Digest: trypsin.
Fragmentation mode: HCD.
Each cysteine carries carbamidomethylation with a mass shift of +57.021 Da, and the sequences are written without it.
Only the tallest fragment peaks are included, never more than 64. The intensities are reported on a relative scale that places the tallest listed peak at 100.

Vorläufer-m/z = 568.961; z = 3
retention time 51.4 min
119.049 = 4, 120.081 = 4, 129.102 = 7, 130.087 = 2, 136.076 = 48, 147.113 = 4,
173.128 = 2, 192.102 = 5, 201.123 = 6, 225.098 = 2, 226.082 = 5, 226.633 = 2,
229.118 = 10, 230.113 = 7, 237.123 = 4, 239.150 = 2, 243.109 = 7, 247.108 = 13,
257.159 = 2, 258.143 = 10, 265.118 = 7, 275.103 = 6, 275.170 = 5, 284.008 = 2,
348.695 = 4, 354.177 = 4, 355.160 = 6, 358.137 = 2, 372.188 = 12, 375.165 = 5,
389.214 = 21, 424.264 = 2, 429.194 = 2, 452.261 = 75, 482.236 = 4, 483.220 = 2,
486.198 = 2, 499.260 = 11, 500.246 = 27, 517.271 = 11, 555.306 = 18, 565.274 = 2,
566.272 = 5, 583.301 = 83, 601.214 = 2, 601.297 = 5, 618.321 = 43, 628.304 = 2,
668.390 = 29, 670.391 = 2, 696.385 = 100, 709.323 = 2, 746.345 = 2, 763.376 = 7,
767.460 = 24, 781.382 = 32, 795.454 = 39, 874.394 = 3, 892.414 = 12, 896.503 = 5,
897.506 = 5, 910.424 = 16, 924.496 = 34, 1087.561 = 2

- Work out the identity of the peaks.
  - y1, 147.113
- y2, 275.170
- y3, 389.214
- y4, 517.271
- y5, 618.321
- y6, 781.382
- y7, 910.424
- b4, 452.261
- b4(2+), 226.633
- b5, 583.301
- b6, 696.385
- b6(2+), 348.695
- b7, 795.454
- b8, 924.496
- b9, 1087.561
- y1-18, 129.102
- y1-17, 130.087
- y2-18, 257.159
- y2-17, 258.143
- y3-17, 372.188
- y4-18, 499.260
- y4-17, 500.246
- y5-17, 601.297
- y6-18, 763.376
- y7-18, 892.414
- b5-17, 566.272
- a4, 424.264
- a5, 555.306
- a6, 668.390
- a7, 767.460
- a8, 896.503
- internal VE-28, 201.123
- internal VE, 229.118
- internal TQ, 230.113
- internal YT-28, 237.123
- internal QN, 243.109
- internal YT-18, 247.108
- internal YT, 265.118
- imm(Y), 136.076
- a8 M+1, 897.506

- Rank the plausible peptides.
  [-17.0265]-QLARMLVEYTQNQK
Certainty: 99%
Competing matches: none in contention

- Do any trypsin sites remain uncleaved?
  1, after R4.

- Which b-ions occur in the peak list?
  b4, b5, b6, b7, b8 and b9.

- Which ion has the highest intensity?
  The peak at m/z 696.385 is assigned to b6, which represents the first 6 residues (QLARML), charge 1+.

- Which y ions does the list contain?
  y1, y2, y3, y4, y5, y6 and y7.